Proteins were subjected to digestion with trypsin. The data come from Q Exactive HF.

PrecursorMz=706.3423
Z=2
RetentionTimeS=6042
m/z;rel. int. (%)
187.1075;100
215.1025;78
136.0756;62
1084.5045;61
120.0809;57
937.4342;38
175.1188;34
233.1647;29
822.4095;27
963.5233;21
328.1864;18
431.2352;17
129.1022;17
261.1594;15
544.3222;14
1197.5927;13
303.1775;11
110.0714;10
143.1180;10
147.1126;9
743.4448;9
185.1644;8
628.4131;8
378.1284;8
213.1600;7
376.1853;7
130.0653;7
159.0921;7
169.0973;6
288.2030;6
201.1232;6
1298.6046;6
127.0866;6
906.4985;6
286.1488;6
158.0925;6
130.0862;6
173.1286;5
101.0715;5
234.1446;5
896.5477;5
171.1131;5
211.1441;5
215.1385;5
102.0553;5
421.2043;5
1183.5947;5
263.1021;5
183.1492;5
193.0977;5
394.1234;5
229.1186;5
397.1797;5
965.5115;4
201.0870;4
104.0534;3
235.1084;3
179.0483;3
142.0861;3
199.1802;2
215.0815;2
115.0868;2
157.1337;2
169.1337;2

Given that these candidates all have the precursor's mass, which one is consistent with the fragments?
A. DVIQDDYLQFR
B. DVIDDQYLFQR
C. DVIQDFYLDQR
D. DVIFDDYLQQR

Best fit: D
Per candidate, the matched b and y ions number 5 for A, 6 for B, 6 for C and 10 for D.

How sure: 0.90
Identified fragments: [(101.0715, "imm Q"), (120.0809, "imm F"), (136.0756, "imm Y"), (158.0925, "y1-NH3"), (175.1188, "y1"), (185.1644, "internal-VI-CO"), (187.1075, "a2"), (213.1600, "internal-VI"), (215.1025, "b2"), (233.1647, "internal-IF-CO"), (235.1084, "internal-FD-CO"), (261.1594, "internal-IF"), (263.1021, "internal-FD"), (286.1488, "y2-NH3"), (303.1775, "y2"), (328.1864, "b3"), (376.1853, "internal-IFD"), (378.1284, "internal-FDD"), (394.1234, "internal-DDY"), (431.2352, "y3"), (544.3222, "y4"), (822.4095, "y6"), (937.4342, "y7"), (1084.5045, "y8"), (1197.5927, "y9")]